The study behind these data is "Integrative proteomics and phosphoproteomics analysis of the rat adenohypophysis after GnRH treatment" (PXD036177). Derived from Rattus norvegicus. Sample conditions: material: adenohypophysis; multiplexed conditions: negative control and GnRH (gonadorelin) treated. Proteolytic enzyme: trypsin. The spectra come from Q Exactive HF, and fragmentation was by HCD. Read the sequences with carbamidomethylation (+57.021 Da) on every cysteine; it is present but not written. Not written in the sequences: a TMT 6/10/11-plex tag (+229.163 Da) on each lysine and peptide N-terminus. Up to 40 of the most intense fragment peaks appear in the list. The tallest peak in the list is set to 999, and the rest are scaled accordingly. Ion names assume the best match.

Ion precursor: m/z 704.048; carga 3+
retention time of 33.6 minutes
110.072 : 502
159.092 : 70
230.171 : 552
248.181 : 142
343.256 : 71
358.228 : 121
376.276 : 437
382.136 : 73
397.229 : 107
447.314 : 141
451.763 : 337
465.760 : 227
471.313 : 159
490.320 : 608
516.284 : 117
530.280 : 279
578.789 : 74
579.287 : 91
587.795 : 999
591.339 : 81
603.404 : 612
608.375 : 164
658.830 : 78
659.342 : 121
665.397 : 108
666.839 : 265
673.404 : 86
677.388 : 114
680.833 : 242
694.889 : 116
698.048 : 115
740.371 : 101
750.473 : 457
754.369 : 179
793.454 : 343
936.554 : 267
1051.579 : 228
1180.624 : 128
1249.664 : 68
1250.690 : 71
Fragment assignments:
110.072  Imm-H
159.092  Imm-W
230.171  whole tag
358.228  b1
376.276  y1
382.136  int(HED)
397.229  b5++
465.760  b6++
471.313  b2
490.320  y2
530.280  b7++
578.789  b8-H2O++
579.287  b8-NH3++
587.795  b8++
603.404  y3
608.375  b3
659.342  y8++
665.397  b4
680.833  b9++
698.048  prec-H2O+++
750.473  y4
754.369  b10++
793.454  b5
936.554  y5
1051.579  y6
1180.624  y7
Assignment: QLHGQHEDWFINK (near certain, 99%)
Formula: C91[13C]8H146N24[15N]2O25 | Backbone bonds with an ion: 12 of 12 | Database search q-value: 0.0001 | Precursor neutral mass: 2109.122 Da | Residues whose order the peaks leave open: none